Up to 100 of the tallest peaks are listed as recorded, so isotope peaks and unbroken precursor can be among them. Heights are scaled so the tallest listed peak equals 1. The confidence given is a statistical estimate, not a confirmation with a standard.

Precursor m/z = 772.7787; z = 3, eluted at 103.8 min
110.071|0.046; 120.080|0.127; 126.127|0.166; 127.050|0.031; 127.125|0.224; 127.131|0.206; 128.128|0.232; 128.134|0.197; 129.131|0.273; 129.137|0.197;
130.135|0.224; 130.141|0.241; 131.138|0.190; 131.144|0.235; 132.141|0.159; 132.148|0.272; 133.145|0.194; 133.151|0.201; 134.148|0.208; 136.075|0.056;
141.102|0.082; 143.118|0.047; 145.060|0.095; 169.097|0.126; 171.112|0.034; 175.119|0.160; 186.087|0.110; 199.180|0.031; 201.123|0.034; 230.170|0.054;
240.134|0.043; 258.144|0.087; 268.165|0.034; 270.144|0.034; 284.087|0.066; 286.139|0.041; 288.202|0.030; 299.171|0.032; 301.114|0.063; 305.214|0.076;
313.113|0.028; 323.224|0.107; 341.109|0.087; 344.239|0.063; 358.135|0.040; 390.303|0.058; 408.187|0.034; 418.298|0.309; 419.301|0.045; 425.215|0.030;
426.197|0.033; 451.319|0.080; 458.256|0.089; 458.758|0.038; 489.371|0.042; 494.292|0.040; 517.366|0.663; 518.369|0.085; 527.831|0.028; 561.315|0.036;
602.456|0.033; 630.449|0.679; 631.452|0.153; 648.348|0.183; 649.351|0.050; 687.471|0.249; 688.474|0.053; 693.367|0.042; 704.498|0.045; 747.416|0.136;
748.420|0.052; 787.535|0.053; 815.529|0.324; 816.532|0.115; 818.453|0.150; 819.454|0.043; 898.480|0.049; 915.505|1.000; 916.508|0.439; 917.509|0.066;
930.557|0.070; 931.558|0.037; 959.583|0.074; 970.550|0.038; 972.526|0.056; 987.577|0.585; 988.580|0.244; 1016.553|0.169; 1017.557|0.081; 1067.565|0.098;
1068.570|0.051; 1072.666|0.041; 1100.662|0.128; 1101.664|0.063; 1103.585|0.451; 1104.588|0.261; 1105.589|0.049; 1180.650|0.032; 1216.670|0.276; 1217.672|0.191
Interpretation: [+304.2071]-LVIGQN[+0.9840]GILSTPAVSC[+57.0215]IIR
Conf.: 0.99
Could also be: none
PTMs: a TMTpro tag on the N-terminus, deamidation on N6 and carbamidomethylation on C16
Intensity explained: 90%
Bond coverage: 17 of 18
Taxon: Homo sapiens
Observed mass: 2315.314 Da
Stretches of unproven order: C16-I17
Labelled peaks: 175.12 y1+; 288.20 y2+; 561.32 y4+; 648.35 y5+; 747.42 y6+; 818.45 y7+; 915.51 y8+; 458.26 y8++; 1016.55 y9+; 1103.59 y10+; 1216.67 y11+; 418.30 b1+; 517.37 b2+; 630.45 b3+; 687.47 b4+; 815.53 b5+; 930.56 b6+; 987.58 b7+; 1100.66 b8+; 898.48 y8-NH3+; 970.55 b7-NH3+; 390.30 a1+; 489.37 a2+; 602.46 a3+; 787.54 a5+; 959.58 a7+; 1072.67 a8+; 141.10 int. PA-CO; 143.12 int. IG-CO; 169.10 int. PA; 171.11 int. IG; 186.09 int. GQ; 201.12 int. LS; 240.13 int. AVS-H2O; 258.14 int. AVS; 268.17 int. PAV; 270.14 int. TPA; 286.14 int. N[+0.9840]GI; 299.17 int. IGQ; 301.11 int. GQN[+0.9840]; 358.14 int. GQN[+0.9840]G; 305.21 tag ion; 126.13 tag reporter; 127.13 tag reporter; 127.13 tag reporter; 128.13 tag reporter; 128.13 tag reporter; 129.13 tag reporter; 129.14 tag reporter; 130.14 tag reporter; 130.14 tag reporter; 131.14 tag reporter; 131.14 tag reporter; 132.14 tag reporter; 132.15 tag reporter; 133.15 tag reporter; 133.15 tag reporter; 134.15 tag reporter; 419.30 b1+ iso1; 458.76 y8++ iso1; 518.37 b2+ iso1; 631.45 b3+ iso1; 649.35 y5+ iso1; 688.47 b4+ iso1; 748.42 y6+ iso1; 816.53 b5+ iso1; 819.45 y7+ iso1; 916.51 y8+ iso1; 917.51 y8+ iso2; 931.56 b6+ iso1; 988.58 b7+ iso1; 1017.56 y9+ iso1; 1101.66 b8+ iso1; 1104.59 y10+ iso1; 1105.59 y10+ iso2; 1217.67 y11+ iso1

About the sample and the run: organism=Homo sapiens. Peptides were generated by digestion with trypsin. The fragmentation method was HCD, and the measurements were made on Orbitrap Exploris 480.